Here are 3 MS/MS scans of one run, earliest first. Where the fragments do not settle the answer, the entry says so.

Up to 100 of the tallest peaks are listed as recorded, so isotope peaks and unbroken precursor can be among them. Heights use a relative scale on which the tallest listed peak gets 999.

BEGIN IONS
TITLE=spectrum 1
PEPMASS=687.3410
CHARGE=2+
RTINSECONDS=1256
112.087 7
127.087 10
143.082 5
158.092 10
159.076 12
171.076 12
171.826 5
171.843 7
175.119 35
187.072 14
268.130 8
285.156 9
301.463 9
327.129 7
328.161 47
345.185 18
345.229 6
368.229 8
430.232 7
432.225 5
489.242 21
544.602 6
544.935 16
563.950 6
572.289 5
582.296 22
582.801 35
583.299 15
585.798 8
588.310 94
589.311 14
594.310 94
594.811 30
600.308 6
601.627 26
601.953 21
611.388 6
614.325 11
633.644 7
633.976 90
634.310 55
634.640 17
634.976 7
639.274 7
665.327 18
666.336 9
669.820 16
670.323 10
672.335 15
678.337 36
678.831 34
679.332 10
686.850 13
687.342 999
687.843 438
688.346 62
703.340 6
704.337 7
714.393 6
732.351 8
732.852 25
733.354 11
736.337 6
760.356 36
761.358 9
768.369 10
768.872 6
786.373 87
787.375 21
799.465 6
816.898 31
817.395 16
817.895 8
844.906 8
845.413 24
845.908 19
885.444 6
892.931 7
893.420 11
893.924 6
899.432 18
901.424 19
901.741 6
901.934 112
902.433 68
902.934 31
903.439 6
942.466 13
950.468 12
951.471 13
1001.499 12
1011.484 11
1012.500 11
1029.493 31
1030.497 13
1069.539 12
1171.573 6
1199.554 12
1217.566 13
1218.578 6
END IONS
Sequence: GETGLRGDVGSP[Oxidation]GR
Confidence: 0.75
Measured neutral mass: 1372.667 Da
Explained peaks: 112.087 imm R-NH3, 143.082 internal P[Oxidation]G-CO, 158.092 y1-NH3, 159.076 a2, 171.076 internal P[Oxidation]G, 175.119 y1, 187.072 b2, 327.129 b4-H2O, 328.161 y3-NH3, 345.185 y3, 432.225 y4, 489.242 y5, 585.798 y12-NH3²⁺, 588.310 y6, 589.311 y6 M+1, 594.310 y12²⁺, 594.811 y12²⁺ M+1, 614.325 b6, 678.337 prec-H2O²⁺, 678.831 prec-NH3²⁺, 679.332 prec-NH3²⁺ M+1, 687.342 prec²⁺, 687.843 prec²⁺ M+1, 688.346 prec²⁺ M+2, 703.340 y7, 760.356 y8, 761.358 y8 M+1, 768.369 b8-H2O, 786.373 b8, 787.375 b8 M+1, 885.444 b9, 899.432 y9-NH3, 942.466 b10, 1001.499 a11, 1011.484 b11-H2O, 1029.493 b11, 1030.497 b11 M+1, 1069.539 y11-NH3, 1171.573 a13, 1199.554 b13

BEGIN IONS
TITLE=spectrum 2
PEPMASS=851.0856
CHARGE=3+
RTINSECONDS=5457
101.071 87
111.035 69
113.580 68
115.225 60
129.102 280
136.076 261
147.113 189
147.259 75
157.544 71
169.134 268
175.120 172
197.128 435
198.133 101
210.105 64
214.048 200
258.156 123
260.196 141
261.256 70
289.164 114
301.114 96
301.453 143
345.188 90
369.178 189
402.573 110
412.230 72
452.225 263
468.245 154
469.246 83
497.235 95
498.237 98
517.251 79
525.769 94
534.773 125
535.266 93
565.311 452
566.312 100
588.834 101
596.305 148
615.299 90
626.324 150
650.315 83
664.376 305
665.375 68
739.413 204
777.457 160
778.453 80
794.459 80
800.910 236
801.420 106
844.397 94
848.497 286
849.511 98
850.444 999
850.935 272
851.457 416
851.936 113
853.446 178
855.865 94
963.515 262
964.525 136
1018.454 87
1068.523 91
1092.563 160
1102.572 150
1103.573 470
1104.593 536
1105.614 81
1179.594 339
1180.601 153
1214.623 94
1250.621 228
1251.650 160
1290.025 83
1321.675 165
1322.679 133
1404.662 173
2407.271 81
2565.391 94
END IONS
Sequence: TRSPPSLNNTC[Carbamidomethyl]AASEDALVLYNR selected as M+2
Confidence: 0.99
Calculated monoisotopic mass: 2548.2340 Da | Measured neutral mass: 2550.235 Da (M+2 peak)
Explained peaks: 136.076 imm Y, 175.120 y1, 258.156 b2, 289.164 y2, 345.188 b3, 369.178 internal SPPS, 452.225 y3, 525.769 b10-H2O²⁺, 534.773 b10²⁺, 565.311 y4, 566.312 y4 M+1, 626.324 b6, 650.315 b12²⁺, 664.376 y5, 665.375 y5 M+1, 739.413 b7, 777.457 y6, 844.397 prec-H2O³⁺, 848.497 y7, 853.446 b8, 963.515 y8, 964.525 y8 M+1, 1068.523 b10, 1092.563 y9, 1179.594 y10, 1180.601 y10 M+1, 1250.621 y11, 1321.675 y12, 1322.679 y12 M+1

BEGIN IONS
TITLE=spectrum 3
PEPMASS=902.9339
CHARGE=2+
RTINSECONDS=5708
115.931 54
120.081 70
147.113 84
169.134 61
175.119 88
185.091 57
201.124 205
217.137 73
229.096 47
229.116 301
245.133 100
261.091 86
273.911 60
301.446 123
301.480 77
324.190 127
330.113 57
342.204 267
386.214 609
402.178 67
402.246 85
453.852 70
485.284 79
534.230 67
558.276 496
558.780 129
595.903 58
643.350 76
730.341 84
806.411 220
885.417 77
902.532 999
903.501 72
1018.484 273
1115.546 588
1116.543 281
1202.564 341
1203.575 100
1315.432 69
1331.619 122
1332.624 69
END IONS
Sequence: EVLMESPPDYSAVPGGR selected as M+1
Confidence: 0.99
Calculated monoisotopic mass: 1802.8509 Da | Measured neutral mass: 1803.853 Da (M+1 peak)
Explained peaks: 175.119 y1, 185.091 internal SP, 201.124 a2, 217.137 internal LM-CO, 229.116 b2, 245.133 internal LM, 261.091 internal ME, 324.190 b3-H2O, 342.204 b3, 386.214 y4, 485.284 y5, 558.276 y11²⁺, 558.780 y11²⁺ M+1, 643.350 y7, 806.411 y8, 1018.484 y10, 1115.546 y11, 1116.543 y11 M+1, 1202.564 y12, 1203.575 y12 M+1, 1331.619 y13, 1332.624 y13 M+1

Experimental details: Sample from Sus scrofa domesticus. Protein digestion was performed with trypsin. The instrument was Q Exactive HF, and the fragmentation method was HCD.